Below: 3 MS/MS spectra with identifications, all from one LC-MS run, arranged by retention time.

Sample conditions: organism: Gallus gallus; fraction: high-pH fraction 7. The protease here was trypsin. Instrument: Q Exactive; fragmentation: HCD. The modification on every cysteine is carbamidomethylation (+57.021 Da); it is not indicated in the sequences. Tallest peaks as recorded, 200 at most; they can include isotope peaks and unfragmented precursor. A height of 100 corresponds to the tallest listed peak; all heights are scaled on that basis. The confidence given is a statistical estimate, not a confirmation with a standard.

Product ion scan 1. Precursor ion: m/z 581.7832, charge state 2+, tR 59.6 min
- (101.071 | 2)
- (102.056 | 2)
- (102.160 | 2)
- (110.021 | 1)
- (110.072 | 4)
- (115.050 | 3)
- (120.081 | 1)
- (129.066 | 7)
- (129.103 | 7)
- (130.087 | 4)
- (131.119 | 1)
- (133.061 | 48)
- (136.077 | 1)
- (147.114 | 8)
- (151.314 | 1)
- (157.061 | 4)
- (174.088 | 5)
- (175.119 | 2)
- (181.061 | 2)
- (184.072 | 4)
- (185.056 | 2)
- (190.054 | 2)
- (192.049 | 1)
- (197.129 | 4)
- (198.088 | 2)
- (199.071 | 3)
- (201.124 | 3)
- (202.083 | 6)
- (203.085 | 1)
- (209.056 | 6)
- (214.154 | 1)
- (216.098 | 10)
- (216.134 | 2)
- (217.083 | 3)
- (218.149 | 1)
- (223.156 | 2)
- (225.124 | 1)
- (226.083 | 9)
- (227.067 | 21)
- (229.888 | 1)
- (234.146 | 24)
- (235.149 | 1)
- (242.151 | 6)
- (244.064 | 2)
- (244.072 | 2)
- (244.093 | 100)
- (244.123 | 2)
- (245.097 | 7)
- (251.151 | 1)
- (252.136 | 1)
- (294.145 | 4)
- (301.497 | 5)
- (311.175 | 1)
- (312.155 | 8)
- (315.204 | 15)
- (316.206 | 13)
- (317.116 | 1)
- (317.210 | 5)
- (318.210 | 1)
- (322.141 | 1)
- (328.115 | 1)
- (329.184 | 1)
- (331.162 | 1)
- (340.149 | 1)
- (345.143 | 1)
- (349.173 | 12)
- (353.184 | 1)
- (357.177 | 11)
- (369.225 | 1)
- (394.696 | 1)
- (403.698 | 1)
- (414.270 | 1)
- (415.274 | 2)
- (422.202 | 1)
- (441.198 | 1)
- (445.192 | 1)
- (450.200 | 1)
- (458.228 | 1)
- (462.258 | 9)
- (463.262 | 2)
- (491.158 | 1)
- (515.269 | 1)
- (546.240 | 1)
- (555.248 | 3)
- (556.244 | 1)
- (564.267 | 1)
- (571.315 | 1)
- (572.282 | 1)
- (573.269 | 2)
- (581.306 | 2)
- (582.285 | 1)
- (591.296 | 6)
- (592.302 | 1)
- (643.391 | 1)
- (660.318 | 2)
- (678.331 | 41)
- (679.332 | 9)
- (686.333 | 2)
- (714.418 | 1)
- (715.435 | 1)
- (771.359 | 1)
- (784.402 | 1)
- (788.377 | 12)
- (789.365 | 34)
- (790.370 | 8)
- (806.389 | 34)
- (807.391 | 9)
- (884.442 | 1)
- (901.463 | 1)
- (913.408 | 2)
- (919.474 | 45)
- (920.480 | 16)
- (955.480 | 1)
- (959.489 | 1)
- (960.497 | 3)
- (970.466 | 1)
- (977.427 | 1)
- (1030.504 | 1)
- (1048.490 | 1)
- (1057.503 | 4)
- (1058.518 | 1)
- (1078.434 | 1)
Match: DQIQSELDSK (confident)
Fragment assignments: immonium Q (101.071), immonium E (102.056), y(1)-H2O (129.103), y(1)-NH3 (130.087), y(1) (147.114), int SE-H2O (199.071), int QI-CO (214.154), a(2) (216.098), y(2)-H2O (216.134), int SE (217.083), b(2)-H2O (226.083), b(2)-NH3 (227.067), y(2) (234.146), y(2) isotope (235.149), int QI (242.151), b(2) (244.093), b(2) isotope (245.097), a(3) (329.184), y(3)-H2O (331.162), b(3)-NH3 (340.149), int QSE (345.143), y(3) (349.173), b(3) (357.177), y(7)-H2O^2+ (394.696), y(7)^2+ (403.698), int SELD (445.192), int IQSE (458.228), y(4) (462.258), y(4) isotope (463.262), y(9)-H2O^2+ (515.269), b(5)-NH3 (555.248), p-NH3^2+ (573.269), y(5) (591.296), y(5) isotope (592.302), y(6)-H2O (660.318), y(6) (678.331), y(6) isotope (679.332), y(7)-H2O (788.377), y(7)-NH3 (789.365), y(7)-NH3 isotope (790.370), y(7) (806.389), y(7) isotope (807.391), y(8)-H2O (901.463), y(8) (919.474), y(8) isotope (920.480), y(9)-NH3 (1030.504)

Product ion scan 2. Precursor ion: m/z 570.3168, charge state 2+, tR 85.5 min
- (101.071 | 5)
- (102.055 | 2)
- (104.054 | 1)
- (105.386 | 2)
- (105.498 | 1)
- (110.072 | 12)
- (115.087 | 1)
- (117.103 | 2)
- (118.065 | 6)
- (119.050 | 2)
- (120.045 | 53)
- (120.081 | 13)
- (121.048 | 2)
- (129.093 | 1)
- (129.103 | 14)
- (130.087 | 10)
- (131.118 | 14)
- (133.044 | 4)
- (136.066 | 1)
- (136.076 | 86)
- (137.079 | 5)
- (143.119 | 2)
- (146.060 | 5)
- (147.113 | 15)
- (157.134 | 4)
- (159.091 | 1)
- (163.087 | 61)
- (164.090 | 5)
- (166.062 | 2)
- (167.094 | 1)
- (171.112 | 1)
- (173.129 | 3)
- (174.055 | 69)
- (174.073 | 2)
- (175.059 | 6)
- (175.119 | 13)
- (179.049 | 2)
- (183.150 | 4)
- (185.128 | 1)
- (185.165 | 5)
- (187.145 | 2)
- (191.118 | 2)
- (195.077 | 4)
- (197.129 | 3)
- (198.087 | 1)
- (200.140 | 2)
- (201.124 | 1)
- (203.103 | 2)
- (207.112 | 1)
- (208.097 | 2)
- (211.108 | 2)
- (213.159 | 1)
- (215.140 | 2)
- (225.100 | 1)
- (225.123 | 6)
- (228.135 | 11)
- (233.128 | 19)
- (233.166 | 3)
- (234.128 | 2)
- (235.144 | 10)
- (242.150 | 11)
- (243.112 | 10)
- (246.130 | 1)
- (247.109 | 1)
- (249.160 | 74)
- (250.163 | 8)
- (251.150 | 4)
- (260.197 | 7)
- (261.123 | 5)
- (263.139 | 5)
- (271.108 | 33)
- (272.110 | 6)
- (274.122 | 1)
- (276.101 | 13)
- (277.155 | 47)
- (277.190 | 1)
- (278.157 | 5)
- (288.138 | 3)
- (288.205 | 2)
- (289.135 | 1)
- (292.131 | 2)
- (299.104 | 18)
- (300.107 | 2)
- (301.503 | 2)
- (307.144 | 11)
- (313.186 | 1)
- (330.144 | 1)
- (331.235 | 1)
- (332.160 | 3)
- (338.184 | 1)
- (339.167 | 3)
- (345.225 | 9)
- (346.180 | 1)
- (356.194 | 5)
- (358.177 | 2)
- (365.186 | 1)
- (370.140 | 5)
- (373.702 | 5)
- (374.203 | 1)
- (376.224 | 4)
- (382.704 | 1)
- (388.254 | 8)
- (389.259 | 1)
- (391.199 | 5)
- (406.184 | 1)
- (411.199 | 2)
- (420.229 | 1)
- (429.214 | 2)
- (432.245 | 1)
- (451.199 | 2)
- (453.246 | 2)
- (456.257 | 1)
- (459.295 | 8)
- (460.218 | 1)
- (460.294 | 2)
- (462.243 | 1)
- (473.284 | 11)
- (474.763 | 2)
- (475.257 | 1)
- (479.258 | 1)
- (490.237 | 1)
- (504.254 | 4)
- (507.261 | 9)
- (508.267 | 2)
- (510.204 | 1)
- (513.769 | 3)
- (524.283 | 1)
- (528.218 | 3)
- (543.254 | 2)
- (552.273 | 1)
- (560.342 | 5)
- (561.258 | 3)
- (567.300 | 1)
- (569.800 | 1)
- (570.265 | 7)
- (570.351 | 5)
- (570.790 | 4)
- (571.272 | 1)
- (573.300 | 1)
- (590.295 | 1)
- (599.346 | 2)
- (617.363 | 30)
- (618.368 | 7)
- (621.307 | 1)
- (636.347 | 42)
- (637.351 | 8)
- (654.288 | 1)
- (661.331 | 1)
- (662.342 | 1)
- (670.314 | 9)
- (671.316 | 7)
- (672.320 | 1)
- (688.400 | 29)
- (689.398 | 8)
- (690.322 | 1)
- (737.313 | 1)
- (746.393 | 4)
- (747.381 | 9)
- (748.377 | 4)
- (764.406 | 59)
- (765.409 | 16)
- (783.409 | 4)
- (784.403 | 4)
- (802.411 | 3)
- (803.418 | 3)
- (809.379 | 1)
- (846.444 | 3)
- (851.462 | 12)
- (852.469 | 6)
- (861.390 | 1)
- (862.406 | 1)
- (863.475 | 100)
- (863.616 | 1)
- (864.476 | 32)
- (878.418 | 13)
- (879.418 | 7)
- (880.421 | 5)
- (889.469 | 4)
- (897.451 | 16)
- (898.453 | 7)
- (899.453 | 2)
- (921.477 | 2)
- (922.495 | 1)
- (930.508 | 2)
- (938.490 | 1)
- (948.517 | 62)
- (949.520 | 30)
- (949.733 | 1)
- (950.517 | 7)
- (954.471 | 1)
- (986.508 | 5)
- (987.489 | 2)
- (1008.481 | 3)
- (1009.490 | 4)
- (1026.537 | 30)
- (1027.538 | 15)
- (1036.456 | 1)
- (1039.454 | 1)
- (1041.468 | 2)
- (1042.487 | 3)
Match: IYVQYQGIR (probable)
Fragment assignments: immonium Q (101.071), immonium Y (136.076), immonium Y isotope (137.079), y(1) (175.119), a(2) (249.160), a(2) isotope (250.163), b(2) (277.155), b(2) isotope (278.157), y(2) (288.205), y(3) (345.225), b(3) (376.224), y(6)^2+ (382.704), int YVQ (391.199), y(7)^2+ (432.245), y(4)-NH3 (456.257), y(4) (473.284), y(8)^2+ (513.769), y(5) (636.347), y(5) isotope (637.351), y(6)-NH3 (747.381), y(6)-NH3 isotope (748.377), y(6) (764.406), y(6) isotope (765.409), y(7)-NH3 (846.444), y(7) (863.475), y(7) isotope (864.476), y(8) (1026.537), y(8) isotope (1027.538)

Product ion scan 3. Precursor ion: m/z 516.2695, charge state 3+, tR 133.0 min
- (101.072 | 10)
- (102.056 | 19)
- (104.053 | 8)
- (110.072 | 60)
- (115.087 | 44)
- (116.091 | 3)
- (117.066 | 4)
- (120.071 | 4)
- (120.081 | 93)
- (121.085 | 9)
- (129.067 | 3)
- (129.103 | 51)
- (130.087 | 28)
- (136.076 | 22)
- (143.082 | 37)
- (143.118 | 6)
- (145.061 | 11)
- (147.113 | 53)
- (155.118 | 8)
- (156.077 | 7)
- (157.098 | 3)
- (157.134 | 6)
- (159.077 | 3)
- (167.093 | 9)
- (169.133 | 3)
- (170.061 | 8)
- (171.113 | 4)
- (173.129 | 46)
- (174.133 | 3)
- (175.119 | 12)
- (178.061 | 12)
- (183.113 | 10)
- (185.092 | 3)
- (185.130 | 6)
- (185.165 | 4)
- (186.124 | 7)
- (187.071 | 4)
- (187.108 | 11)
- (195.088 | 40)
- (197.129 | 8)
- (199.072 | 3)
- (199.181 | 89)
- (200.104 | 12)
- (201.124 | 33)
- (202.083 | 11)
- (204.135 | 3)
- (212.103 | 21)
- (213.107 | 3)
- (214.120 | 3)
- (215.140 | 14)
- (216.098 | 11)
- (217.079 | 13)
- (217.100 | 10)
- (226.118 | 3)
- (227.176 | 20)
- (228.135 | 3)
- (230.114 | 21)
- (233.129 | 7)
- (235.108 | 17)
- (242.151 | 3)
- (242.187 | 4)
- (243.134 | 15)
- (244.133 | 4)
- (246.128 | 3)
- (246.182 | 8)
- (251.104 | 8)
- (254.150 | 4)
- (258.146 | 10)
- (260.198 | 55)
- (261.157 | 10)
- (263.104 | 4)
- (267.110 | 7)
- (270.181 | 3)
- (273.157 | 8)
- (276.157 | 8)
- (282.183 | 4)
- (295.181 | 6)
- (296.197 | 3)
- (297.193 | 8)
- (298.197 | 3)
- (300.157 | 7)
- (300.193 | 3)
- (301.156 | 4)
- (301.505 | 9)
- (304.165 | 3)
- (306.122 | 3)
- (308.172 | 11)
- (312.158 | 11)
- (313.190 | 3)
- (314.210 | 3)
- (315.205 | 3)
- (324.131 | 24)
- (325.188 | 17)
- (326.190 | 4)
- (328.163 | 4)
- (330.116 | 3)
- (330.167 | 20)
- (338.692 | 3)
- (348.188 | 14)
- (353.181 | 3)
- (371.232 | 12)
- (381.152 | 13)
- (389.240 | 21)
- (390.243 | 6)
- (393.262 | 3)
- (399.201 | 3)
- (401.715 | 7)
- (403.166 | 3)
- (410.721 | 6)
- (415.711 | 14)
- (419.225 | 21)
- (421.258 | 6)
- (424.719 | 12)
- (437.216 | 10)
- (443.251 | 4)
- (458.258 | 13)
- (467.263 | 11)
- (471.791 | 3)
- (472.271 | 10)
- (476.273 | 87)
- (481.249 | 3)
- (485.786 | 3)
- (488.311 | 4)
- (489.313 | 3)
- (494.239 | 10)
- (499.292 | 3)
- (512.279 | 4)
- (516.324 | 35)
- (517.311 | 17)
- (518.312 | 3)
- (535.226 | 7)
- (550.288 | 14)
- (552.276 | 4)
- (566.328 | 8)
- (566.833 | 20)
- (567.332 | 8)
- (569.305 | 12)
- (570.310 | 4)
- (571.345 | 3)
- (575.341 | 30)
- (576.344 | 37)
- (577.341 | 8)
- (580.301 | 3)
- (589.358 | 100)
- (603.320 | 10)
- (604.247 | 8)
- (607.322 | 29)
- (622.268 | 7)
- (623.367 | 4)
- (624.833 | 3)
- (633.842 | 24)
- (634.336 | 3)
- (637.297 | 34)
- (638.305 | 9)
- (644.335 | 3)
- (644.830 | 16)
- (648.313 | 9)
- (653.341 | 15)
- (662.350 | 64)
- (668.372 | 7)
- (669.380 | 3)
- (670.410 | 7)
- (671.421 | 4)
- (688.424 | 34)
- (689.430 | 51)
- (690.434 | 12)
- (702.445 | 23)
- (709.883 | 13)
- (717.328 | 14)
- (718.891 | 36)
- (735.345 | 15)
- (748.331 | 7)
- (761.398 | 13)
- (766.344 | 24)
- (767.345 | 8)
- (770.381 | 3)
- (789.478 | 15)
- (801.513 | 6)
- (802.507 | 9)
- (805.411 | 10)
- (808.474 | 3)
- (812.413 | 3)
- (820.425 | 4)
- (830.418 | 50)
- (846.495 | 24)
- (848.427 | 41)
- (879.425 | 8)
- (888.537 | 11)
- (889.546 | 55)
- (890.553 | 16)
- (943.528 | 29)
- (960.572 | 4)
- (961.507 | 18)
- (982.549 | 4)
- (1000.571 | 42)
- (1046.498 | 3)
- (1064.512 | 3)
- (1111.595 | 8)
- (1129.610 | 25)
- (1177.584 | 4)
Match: AQQALGVLESMASNK (probable)
Fragment assignments: immonium Q (101.072), immonium E (102.056), immonium M (104.053), y(1)-H2O (129.103), y(1)-NH3 (130.087), y(1) (147.113), b(2) (200.104), y(2)-NH3 (244.133), y(2) (261.157), b(3) (328.163), y(3) (348.188), b(4) (399.201), y(4) (419.225), b(5) (512.279), b(6)-NH3 (552.276), b(6) (569.305), b(6) isotope (570.310), y(6) (637.297), y(6) isotope (638.305), b(7) (668.372), b(7) isotope (669.380), y(7)-H2O (748.331), y(7) (766.344), y(7) isotope (767.345), y(8) (879.425)